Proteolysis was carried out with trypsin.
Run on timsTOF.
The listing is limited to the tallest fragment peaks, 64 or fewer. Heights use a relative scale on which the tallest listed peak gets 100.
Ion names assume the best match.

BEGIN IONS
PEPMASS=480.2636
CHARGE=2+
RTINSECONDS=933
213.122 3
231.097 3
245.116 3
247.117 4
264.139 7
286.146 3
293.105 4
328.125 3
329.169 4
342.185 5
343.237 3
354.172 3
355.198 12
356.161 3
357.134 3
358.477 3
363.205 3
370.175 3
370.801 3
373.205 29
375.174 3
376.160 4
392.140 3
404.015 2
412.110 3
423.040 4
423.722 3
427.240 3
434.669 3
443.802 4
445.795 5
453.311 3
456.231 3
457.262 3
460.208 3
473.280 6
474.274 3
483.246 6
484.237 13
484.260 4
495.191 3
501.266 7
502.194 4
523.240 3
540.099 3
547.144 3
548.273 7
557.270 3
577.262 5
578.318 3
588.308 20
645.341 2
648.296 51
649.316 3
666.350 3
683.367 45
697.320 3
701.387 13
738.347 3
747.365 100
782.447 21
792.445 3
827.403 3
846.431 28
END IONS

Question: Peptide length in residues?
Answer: The peptide has 8 residues.

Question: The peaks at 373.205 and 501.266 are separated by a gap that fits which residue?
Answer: The spacing of 128.061 matches glutamine (Q), whose residue mass is 128.059.

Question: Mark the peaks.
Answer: 355.20 -> y3-18 | 373.21 -> y3 | 423.72 -> y7^2 | 483.25 -> y4-18 | 484.24 -> y4-17 | 501.27 -> y4 | 502.19 -> internal-M(ox)QPE | 648.30 -> y5 | 666.35 -> b6-18 | 683.37 -> y6-64 | 747.37 -> y6 | 846.43 -> y7

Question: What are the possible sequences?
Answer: LVVM(ox)QPEK (confidence 0.99)

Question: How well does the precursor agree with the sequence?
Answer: The mass error is -3.2 ppm, as the calculated m/z is 480.2652.

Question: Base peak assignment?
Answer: m/z 747.365 is assigned as y6, that is, the last 6 residues (VMQPEK), charge 1+.

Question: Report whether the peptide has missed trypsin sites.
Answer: Zero.